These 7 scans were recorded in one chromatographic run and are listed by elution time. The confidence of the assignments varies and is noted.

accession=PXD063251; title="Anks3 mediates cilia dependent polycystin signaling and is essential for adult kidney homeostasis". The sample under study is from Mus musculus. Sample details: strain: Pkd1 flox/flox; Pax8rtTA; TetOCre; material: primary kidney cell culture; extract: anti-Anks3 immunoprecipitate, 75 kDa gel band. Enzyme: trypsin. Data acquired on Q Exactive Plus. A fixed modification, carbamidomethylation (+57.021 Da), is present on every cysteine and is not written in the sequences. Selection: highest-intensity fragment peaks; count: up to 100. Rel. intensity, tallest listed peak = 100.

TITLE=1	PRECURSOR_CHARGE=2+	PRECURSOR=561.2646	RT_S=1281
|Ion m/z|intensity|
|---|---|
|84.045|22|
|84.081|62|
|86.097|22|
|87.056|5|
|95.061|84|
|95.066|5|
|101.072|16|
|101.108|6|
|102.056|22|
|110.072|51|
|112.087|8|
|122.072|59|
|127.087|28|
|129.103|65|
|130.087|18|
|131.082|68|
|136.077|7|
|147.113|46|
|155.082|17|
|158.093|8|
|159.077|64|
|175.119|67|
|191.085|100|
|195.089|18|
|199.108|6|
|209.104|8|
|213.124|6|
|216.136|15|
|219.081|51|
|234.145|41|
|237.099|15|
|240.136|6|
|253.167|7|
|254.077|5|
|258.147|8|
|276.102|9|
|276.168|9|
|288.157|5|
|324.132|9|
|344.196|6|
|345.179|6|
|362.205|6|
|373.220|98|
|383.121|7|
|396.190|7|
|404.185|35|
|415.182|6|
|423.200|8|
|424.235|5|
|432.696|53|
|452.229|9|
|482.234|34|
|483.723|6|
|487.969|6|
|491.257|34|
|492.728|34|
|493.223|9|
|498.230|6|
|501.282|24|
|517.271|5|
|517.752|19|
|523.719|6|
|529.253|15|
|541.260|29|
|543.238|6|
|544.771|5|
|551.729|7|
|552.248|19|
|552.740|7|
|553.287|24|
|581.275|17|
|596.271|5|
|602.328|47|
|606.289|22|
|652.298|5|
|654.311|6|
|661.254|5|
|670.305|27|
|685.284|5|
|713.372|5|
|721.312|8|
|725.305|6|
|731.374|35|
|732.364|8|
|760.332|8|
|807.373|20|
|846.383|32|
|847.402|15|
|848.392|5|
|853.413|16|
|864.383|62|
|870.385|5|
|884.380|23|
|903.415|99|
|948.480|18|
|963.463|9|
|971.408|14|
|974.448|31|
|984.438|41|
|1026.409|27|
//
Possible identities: not identified

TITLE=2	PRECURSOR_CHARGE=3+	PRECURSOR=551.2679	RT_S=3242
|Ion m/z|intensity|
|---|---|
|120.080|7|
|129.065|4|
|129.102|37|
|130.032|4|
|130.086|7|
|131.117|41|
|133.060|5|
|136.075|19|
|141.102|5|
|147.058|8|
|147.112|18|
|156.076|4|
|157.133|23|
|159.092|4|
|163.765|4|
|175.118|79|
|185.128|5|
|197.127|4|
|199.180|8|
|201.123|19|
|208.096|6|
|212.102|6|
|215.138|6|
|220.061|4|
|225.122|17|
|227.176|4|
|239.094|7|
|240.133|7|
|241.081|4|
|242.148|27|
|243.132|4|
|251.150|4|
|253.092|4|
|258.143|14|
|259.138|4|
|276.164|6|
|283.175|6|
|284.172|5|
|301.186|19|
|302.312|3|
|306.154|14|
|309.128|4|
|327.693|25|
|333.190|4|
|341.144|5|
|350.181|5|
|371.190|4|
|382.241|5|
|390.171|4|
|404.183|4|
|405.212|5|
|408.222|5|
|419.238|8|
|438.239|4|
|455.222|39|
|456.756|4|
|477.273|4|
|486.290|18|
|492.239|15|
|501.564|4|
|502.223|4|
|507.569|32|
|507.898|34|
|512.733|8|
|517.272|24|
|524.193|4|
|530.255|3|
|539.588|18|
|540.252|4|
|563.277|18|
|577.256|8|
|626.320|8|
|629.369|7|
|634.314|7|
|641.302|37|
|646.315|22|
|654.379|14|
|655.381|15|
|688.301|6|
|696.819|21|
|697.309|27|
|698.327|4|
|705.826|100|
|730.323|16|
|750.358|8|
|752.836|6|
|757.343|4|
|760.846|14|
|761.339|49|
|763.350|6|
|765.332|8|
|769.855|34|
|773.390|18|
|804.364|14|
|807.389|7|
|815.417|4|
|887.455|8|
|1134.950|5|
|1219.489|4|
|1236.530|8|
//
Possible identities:
  LQEKEDLQELNDR + a sodium ion in place of a proton (+21.982 Da) (site open), probability 0.90
Annotated peaks: 175.118 y1 | 404.183 y3 | 517.272 y4 | 259.138 y4++ | 646.315 y5 | 887.455 y7 | 512.733 y8++ | 577.256 y9++ | 641.302 y10++ | 705.826 y11++ | 769.855 y12++ | 242.148 b2 | 371.190 b3 | 765.332 b6 | 757.343 y6-NH3 | 696.819 y11-H2O++ | 697.309 y11-NH3++ | 760.846 y12-H2O++ | 761.339 y12-NH3++ | 225.122 b2-NH3 | 306.154 b5-NH3++ | 730.323 b12-H2O++ | 215.138 internal EL-CO | 240.133 internal EK-H2O | 243.132 internal EL | 258.143 internal EK | 524.193 internal EKED(+21.98)

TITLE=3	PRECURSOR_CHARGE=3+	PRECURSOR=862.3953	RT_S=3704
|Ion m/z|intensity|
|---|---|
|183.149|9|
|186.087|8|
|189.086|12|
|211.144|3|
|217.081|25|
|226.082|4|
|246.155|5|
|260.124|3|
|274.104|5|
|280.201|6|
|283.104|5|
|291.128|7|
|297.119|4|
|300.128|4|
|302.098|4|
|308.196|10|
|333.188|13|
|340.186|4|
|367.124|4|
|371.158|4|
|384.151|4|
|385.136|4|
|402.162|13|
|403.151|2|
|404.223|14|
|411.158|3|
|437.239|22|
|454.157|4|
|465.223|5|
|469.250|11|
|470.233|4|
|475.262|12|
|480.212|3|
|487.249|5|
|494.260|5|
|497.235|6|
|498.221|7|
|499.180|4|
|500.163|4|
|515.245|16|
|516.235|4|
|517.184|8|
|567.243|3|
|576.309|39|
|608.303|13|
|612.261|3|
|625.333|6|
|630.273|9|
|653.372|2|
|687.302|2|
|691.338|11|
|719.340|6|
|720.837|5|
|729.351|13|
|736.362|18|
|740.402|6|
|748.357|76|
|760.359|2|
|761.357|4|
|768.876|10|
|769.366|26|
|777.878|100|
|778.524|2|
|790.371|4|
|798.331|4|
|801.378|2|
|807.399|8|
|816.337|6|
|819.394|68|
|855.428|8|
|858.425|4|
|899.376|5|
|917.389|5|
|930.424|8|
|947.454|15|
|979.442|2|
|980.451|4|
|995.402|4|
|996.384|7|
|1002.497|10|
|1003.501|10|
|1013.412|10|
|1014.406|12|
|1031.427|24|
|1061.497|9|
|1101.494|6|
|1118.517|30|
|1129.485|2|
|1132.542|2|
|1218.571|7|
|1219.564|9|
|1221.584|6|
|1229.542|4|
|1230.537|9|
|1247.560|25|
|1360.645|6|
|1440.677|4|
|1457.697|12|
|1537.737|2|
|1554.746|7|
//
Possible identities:
  SEGQLN(+0.98)GETNPPIEGNQAGDTAASAR, probability 0.99
Annotated peaks: 246.155 y2 | 333.188 y3 | 404.223 y4 | 475.262 y5 | 576.309 y6 | 691.338 y7 | 748.357 y8 | 819.394 y9 | 947.454 y10 | 1061.497 y11 | 1118.517 y12 | 1247.560 y13 | 1360.645 y14 | 1457.697 y15 | 729.351 y15++ | 1554.746 y16 | 777.878 y16++ | 790.371 y24+++ | 217.081 b2 | 274.104 b3 | 402.162 b4 | 515.245 b5 | 630.273 b6 | 816.337 b8 | 917.389 b9 | 1031.427 b10 | 801.378 y9-H2O | 930.424 y10-NH3 | 465.223 y10-H2O++ | 1101.494 y12-NH3 | 1229.542 y13-H2O | 1230.537 y13-NH3 | 1440.677 y15-NH3 | 720.837 y15-NH3++ | 768.876 y16-H2O++ | 769.366 y16-NH3++ | 384.151 b4-H2O | 385.136 b4-NH3 | 497.235 b5-H2O | 498.221 b5-NH3 | 612.261 b6-H2O | 798.331 b8-H2O | 899.376 b9-H2O | 1013.412 b10-H2O | 1014.406 b10-NH3 | 189.086 a2 | 487.249 a5 | 183.149 internal PI-CO | 186.087 internal GQ | 211.144 internal PI | 300.128 internal GNQ | 302.098 internal N(+0.98)GE | 308.196 internal PPI | 340.186 internal PIE | 437.239 internal PPIE | 494.260 internal PPIEG | 608.303 internal PPIEGN

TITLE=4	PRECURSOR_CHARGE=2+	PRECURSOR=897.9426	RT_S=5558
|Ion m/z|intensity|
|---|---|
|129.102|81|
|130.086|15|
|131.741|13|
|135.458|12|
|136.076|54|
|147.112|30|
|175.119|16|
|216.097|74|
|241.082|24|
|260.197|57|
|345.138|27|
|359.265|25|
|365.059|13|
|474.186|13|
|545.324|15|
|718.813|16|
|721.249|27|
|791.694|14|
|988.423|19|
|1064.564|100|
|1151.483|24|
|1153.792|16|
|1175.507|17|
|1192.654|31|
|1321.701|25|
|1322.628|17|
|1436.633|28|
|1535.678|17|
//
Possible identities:
  SQEEEKGAEYVADVLK, probability 0.99
Annotated peaks: 147.112 y1 | 260.197 y2 | 359.265 y3 | 545.324 y5 | 1064.564 y10 | 1192.654 y11 | 1321.701 y12 | 216.097 b2 | 345.138 b3 | 474.186 b4 | 988.423 b9 | 1151.483 b10 | 1436.633 b13 | 718.813 b13++ | 1535.678 b14 | 129.102 y1-H2O | 130.086 y1-NH3 | 136.076 immonium Y

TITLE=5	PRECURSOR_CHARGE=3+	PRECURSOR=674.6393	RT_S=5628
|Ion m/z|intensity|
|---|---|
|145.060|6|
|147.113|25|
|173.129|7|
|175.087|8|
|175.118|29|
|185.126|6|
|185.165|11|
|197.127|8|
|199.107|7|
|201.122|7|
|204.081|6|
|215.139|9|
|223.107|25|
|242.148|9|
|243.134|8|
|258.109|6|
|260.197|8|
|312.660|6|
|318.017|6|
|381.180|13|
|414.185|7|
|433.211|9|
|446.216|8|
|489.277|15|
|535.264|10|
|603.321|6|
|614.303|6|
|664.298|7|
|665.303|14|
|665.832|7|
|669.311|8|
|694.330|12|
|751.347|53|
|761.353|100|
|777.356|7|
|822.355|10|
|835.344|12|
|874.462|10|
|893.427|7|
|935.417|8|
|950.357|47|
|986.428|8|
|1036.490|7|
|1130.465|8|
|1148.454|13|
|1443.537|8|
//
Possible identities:
  DRGPMYDDPTLPEGW(+15.99)TR, probability 0.40
Annotated peaks: 175.118 y1 | 535.264 y4 | 664.298 y5 | 761.353 y6 | 381.180 y6++ | 835.344 b7 | 950.357 b8 | 1148.454 b10 | 1130.465 b10-H2O

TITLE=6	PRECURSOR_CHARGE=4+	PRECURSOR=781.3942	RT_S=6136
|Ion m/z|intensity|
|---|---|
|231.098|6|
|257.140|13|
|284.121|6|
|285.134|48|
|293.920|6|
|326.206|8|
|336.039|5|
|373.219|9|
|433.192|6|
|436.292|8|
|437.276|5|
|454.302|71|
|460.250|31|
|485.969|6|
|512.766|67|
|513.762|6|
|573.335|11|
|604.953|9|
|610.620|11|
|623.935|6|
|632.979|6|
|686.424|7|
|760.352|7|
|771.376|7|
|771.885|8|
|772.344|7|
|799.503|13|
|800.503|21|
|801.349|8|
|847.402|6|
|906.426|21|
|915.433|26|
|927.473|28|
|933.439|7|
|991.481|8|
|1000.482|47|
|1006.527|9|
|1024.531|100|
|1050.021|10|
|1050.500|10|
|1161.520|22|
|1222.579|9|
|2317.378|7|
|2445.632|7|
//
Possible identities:
  HFSVNTDYPRPVQSNSLGVPN(+0.98)GETAPPLK, probability 0.90
Annotated peaks: 454.302 y4 | 927.473 y9 | 1024.531 y10 | 512.766 y10++ | 285.134 b2 | 801.349 b7 | 771.376 b13++ | 915.433 b16++ | 610.620 b16+++ | 1000.482 b18++ | 1050.021 b19++ | 436.292 y4-H2O | 437.276 y4-NH3 | 1006.527 y10-H2O | 906.426 b16-H2O++ | 991.481 b18-H2O++ | 257.140 a2 | 231.098 internal ET

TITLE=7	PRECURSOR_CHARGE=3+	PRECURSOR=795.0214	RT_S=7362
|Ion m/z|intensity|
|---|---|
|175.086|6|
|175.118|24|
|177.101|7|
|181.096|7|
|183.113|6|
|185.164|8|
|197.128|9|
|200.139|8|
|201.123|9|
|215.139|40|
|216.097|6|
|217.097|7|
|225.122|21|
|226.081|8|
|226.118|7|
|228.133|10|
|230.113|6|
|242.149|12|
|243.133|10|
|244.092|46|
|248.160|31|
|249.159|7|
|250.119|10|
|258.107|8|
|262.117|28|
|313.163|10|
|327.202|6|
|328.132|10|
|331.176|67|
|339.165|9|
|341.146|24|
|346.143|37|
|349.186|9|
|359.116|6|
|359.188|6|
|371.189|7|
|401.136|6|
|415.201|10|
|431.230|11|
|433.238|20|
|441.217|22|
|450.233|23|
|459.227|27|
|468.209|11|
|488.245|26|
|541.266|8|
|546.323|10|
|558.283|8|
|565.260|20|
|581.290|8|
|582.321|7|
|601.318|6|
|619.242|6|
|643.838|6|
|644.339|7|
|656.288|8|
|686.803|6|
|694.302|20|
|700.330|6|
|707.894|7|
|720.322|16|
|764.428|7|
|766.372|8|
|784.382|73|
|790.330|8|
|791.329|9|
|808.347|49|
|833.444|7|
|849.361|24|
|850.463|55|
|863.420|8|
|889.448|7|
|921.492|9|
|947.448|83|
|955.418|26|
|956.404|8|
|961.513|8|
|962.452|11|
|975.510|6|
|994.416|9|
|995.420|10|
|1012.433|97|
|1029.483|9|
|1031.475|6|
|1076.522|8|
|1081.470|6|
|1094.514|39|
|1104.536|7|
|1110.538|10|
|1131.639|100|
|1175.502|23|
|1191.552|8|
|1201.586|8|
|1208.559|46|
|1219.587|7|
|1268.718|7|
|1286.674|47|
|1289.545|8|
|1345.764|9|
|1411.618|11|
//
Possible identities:
  KPGADLSDYFNYGFNEDTW(+15.99)K, probability 0.75
Annotated peaks: 349.186 y2 | 450.233 y3 | 565.260 y4 | 694.302 y5 | 808.347 y6 | 955.418 y7 | 1012.433 y8 | 1175.502 y9 | 1289.545 y10 | 582.321 b6 | 784.382 b8 | 947.448 b9 | 1094.514 b10 | 1208.559 b11 | 331.176 y2-H2O | 790.330 y6-H2O | 791.329 y6-NH3 | 994.416 y8-H2O | 995.420 y8-NH3 | 226.118 b5-H2O++ | 766.372 b8-H2O | 1411.618 b13-NH3 | 244.092 internal GAD | 341.146 internal PGAD